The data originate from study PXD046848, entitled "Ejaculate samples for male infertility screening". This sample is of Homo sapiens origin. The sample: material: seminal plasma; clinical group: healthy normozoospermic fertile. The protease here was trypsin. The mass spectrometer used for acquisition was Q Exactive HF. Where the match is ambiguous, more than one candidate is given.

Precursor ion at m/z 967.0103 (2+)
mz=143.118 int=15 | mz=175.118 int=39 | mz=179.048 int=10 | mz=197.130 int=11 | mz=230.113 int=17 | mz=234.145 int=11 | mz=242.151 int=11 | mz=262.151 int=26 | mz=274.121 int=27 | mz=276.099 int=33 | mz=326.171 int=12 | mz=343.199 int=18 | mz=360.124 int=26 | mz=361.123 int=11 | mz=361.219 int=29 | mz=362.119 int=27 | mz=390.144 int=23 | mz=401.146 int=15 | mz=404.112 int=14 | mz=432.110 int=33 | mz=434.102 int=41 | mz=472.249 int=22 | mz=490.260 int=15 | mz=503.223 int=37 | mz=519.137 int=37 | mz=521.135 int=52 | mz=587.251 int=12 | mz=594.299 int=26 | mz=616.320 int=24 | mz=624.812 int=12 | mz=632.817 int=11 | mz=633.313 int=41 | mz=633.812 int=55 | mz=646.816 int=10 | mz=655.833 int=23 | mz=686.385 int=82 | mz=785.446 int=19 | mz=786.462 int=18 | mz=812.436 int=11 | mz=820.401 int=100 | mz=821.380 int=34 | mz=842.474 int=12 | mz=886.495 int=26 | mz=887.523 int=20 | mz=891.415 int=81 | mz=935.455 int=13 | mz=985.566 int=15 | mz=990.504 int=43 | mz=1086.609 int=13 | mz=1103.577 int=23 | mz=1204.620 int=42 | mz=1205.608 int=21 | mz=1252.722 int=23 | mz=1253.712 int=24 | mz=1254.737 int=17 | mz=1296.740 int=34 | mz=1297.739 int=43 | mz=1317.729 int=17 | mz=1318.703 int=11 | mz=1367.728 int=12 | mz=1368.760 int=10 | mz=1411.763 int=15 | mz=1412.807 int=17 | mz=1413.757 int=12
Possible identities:
1. IC(cam)TQLLTLVAPEC(pam)SVSK (prob. 70%)
2. anything else (prob. 30%)
Precursor neutral mass: 1932.006 Da
Fragment annotation: 234.145 is y2, 274.121 is b2, 343.199 is internal TQL, 390.144 is internal C(cam)TQ, 401.146 is internal PEC(pam), 503.223 is b4, 587.251 is internal PEC(pam)SV, 594.299 is y5, 616.320 is b5, 812.436 is b7-H2O, 820.401 is y7, 891.415 is y8, 990.504 is y9, 1103.577 is y10, 1204.620 is y11, 1317.729 is y12, 1412.807 is y13-H2O, 1413.757 is y13-NH3